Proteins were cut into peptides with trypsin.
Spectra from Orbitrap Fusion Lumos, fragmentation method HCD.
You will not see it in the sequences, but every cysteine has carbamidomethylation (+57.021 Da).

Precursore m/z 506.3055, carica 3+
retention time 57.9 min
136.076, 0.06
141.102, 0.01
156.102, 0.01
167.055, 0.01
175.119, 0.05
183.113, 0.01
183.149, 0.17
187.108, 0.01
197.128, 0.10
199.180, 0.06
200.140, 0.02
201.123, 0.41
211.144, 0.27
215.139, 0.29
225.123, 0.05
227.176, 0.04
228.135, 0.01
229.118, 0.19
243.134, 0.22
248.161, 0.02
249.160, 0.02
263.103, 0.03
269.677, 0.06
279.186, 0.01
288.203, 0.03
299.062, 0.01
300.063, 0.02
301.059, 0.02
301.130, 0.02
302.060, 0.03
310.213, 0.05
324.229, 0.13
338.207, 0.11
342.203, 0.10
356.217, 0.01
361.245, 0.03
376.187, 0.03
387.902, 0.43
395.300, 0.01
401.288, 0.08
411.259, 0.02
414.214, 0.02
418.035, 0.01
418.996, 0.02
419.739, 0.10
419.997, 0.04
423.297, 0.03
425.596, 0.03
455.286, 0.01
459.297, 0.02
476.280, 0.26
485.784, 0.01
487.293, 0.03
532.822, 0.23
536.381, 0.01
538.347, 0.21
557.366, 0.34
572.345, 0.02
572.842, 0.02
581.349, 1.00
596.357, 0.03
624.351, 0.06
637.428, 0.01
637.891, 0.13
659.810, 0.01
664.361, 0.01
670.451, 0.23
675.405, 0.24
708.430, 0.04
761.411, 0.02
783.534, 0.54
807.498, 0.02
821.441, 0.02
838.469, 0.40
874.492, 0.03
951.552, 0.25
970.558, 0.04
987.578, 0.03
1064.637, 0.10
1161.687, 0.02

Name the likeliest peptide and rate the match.
ELLPLIYHHLLR, confident, 99%

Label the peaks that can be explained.
136.076  imm. Y
175.119  y1
183.149  int LP-CO
199.180  int LL-CO
211.144  int LP
215.139  a2
225.123  b2-H2O
227.176  int LL
243.134  b2
269.677  y4++
288.203  y2
301.130  int YH
324.229  int LLP
338.207  y5++
356.217  b3
387.902  y9+++
401.288  y3
414.214  int IYH
419.739  y6++
425.596  y10+++
476.280  y7++
487.293  int PLIY
532.822  y8++
538.347  y4
581.349  y9++
624.351  int PLIYH
637.891  y10++
675.405  y5
761.411  int PLIYHH
821.441  y6-NH3
838.469  y6
951.552  y7
1064.637  y8
1161.687  y9
Looks chimeric with: DILLPVITK, 2+, precursor 506.33. Ions: b2 229.118, y2 248.161, b3 342.203, y3 361.245, b4 455.286, y5 557.366, y6 670.451, y7 783.534